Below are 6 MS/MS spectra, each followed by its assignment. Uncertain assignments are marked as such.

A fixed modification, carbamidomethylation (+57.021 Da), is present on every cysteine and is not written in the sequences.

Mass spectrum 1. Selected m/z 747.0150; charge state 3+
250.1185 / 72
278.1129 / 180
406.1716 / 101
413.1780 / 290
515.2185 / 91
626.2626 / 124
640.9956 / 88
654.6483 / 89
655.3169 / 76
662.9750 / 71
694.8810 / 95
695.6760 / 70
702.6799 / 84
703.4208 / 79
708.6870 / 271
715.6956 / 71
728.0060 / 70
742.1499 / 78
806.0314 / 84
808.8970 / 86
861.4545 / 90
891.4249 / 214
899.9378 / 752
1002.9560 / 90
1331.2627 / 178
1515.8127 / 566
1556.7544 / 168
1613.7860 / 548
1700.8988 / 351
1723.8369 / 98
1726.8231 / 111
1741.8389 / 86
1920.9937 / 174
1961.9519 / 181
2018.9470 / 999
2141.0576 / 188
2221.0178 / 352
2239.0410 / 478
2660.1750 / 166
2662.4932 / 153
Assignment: GYGYGQGAGTLSTDKGES(ph)LGIK, 0.40; alternatively GYGYGQGAGTLS(ph)TDKGESLGIK, 0.20; alternatively GYGYGQGAGTLST(ph)DKGESLGIK, 0.10; alternatively GYGYGQGAGT(ph)LSTDKGESLGIK, 0.05
These differ only in where the modification sits.
Annotated peaks under the best match:
* 1556.7544 = y15
* 1613.7860 = y16 +G
* 1741.8389 = y17 +Q
* 899.9378 = y18^2 +G
* 1961.9519 = y19 +Y
* 654.6483 = y19^3
* 2018.9470 = y20 +G
* 728.0060 = y21^3 +Y
* 278.1129 = b3 +GYG
* 626.2626 = b6 +YGQ
* 655.3169 = y12-H2O^2
* 1515.8127 = y16-H3PO4
* 1723.8369 = y17-H2O
* 1700.8988 = y18-H3PO4
* 891.4249 = y18-NH3^2
* 1920.9937 = y20-H3PO4
* 250.1185 = a3
* 2239.0410 = precursor
* 406.1716 = internal GYGQ

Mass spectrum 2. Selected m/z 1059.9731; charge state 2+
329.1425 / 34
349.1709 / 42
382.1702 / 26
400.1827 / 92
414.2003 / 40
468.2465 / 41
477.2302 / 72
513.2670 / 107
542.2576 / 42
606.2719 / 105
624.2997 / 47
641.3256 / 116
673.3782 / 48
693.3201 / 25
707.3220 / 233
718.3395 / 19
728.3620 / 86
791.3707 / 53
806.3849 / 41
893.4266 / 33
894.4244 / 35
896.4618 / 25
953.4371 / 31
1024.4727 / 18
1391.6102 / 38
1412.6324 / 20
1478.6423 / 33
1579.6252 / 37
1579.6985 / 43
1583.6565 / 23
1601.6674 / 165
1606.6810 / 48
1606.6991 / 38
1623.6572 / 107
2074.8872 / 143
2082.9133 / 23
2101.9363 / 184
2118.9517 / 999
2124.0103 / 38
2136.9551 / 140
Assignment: VDNALQSGN(-nh3)SQESVTEQDSK, 0.50; alternatively VDNALQSGNSQ(-nh3)ESVTEQDSK, 0.20
These differ only in where the modification sits.
Annotated peaks under the best match:
* 349.1709 = y3 +DSK
* 477.2302 = y4 +Q
* 606.2719 = y5 +E
* 707.3220 = y6 +T
* 806.3849 = y7 +V
* 893.4266 = y8 +S
* 1391.6102 = y13
* 1478.6423 = y14 +S
* 1606.6810 = y15 +Q
* 329.1425 = b3 +VDN
* 400.1827 = b4 +A
* 513.2670 = b5 +L
* 641.3256 = b6 +Q
* 728.3620 = b7 +S
* 1412.6324 = b14
* 382.1702 = b4-H2O
* 624.2997 = b6-NH3
* 2118.9517 = precursor
* 414.2003 = internal DNAL
* 894.4244 = y8 M+1

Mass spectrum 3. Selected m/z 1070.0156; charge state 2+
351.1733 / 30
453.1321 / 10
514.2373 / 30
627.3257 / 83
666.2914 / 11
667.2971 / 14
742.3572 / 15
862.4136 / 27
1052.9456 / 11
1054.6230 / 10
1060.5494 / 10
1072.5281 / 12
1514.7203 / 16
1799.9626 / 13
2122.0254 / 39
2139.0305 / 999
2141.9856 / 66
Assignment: HNVYIN(deam)GITYTPVSSTN(deam)EK, 0.90
Chemical formula: C94H143N23O34
Calculated mass: 2138.0168 Da
Share of listed intensity explained: 86%
Annotated peaks:
* 666.2914 = y6
* 862.4136 = y8 +PV
* 351.1733 = b3 +HNV
* 514.2373 = b4 +Y
* 627.3257 = b5 +I
* 742.3572 = b6 +N(deam)
* 2139.0305 = precursor

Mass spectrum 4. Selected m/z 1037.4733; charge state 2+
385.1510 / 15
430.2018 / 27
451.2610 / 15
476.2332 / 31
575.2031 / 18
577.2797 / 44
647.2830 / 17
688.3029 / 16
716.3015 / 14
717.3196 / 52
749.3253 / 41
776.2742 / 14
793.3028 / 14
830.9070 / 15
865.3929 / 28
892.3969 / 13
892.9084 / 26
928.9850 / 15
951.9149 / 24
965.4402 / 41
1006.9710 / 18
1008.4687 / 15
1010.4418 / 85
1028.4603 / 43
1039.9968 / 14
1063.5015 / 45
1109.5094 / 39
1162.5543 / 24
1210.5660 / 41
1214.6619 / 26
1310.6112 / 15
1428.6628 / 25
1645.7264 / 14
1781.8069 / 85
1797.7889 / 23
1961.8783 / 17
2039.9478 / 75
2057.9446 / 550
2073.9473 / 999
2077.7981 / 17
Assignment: LYH(ox)SEAFTVNFGDTEEAK, 0.70
Annotated peaks:
* 476.2332 = y4
* 577.2797 = y5 +T
* 749.3253 = y7 +GD
* 1010.4418 = y9 +NF
* 1109.5094 = y10 +V
* 1210.5660 = y11 +T
* 1428.6628 = y13 +AF
* 1797.7889 = y16 +H(ox)SE
* 430.2018 = b3 +LYH(ox)
* 717.3196 = b6 +SEA
* 965.4402 = b8 +FT
* 1028.4603 = precursor-H2O^2
* 2073.9473 = precursor

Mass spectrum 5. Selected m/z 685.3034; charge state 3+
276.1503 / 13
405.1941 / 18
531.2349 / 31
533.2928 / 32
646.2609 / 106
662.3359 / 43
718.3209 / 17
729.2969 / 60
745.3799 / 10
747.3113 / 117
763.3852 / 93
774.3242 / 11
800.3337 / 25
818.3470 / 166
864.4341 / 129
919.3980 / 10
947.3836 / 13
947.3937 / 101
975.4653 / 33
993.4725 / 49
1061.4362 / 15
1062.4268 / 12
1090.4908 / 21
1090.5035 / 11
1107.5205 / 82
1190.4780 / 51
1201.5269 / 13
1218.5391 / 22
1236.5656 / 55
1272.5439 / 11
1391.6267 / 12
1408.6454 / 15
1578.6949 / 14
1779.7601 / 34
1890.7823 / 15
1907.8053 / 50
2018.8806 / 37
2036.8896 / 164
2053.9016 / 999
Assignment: RMQN(deam)DTAENETTEKEEK, 0.70; alternatively RMQ(deam)NDTAENETTEKEEK, 0.25
These differ only in where the modification sits.
Annotated peaks under the best match:
* 405.1941 = y3 +EEK
* 533.2928 = y4 +K
* 662.3359 = y5 +E
* 763.3852 = y6 +T
* 864.4341 = y7 +T
* 993.4725 = y8 +E
* 1107.5205 = y9 +N
* 1236.5656 = y10 +E
* 1408.6454 = y12 +TA
* 531.2349 = b4
* 646.2609 = b5 +D
* 747.3113 = b6 +T
* 818.3470 = b7 +A
* 947.3937 = b8 +E
* 1061.4362 = b9 +N
* 1190.4780 = b10 +E
* 1907.8053 = b16
* 745.3799 = y6-H2O
* 975.4653 = y8-H2O
* 1090.4908 = y9-NH3
* 1218.5391 = y10-H2O
* 1391.6267 = y12-NH3
* 729.2969 = b6-H2O
* 800.3337 = b7-H2O
* 1890.7823 = b16-NH3
* 919.3980 = a8
* 2053.9016 = precursor

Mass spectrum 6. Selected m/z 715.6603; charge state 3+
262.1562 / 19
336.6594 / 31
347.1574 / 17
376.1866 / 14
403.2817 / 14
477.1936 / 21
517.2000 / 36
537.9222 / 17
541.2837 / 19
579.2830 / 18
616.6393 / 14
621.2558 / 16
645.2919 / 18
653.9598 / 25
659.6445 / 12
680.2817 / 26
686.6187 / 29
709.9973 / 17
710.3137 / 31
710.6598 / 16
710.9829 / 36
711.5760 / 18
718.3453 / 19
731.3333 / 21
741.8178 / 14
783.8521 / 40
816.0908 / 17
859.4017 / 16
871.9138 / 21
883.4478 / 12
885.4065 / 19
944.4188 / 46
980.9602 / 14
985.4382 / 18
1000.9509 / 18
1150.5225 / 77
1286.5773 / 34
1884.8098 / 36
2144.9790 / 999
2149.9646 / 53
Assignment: WDTNKVDHHTDKYENN(deam)K, 0.35; alternatively WDTNKVDHHTDKYEN(deam)NK, 0.30
These differ only in where the modification sits.
Annotated peaks under the best match:
* 376.1866 = y3 +NN(deam)K
* 1286.5773 = y10
* 871.9138 = y14^2
* 517.2000 = b4
* 645.2919 = b5 +K
* 859.4017 = b7 +VD
* 885.4065 = b14^2
* 709.9973 = precursor-NH3^3
* 2144.9790 = precursor

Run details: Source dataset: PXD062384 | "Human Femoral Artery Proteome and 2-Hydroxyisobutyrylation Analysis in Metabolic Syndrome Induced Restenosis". The sample was obtained from Homo sapiens. The protease used was trypsin. Instrument used: timsTOF Pro. Fragment m/z values are singly charged equivalents where a charge could be assigned, and as recorded otherwise.